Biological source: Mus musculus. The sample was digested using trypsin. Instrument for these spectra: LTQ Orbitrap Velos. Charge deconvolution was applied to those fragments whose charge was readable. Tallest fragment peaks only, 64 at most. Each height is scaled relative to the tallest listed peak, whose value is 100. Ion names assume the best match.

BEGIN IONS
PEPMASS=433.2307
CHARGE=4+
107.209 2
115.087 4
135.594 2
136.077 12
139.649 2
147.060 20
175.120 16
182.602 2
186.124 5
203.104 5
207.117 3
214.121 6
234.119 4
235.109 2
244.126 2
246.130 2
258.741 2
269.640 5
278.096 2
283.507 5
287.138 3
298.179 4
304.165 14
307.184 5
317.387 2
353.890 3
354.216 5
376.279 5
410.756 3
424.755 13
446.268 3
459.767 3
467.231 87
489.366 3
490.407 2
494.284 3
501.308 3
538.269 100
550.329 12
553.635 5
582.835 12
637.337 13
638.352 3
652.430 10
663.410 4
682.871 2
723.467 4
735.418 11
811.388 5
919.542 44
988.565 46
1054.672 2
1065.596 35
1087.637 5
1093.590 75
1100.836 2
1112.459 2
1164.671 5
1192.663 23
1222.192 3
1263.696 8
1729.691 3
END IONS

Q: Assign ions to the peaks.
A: 175.120: y1 +R; 304.165: y2 +E; 467.231: y3 +Y; 234.119: y3 2+; 538.269: y4 +A; 269.640: y4 2+; 637.337: y5 +V; 811.388: y6 +C(+71.04); 501.308: b2 +(+229.16)-RD; 735.418: b4 +PH; 424.755: b5 2+ +L; 283.507: b5 3+; 919.542: b6 +A; 307.184: b6 3+; 1093.590: b7 +C(+71.04); 1192.663: b8 +V; 1263.696: b9 +A; 287.138: y2-NH3; 1065.596: a7; 1164.671: a8; 207.117: internal-AY-CO; 235.109: internal-AY; 136.077: Imm-Y

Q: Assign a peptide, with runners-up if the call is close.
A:
1. (+229.16)-RDPHLAC(+71.04)VAYER: very high

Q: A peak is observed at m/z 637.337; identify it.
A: At m/z 637.337 the ion is y5, which denotes the last 5 residues (VAYER), charge 1+.

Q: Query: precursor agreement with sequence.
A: Calc. m/z 433.2306, error +0.2 ppm.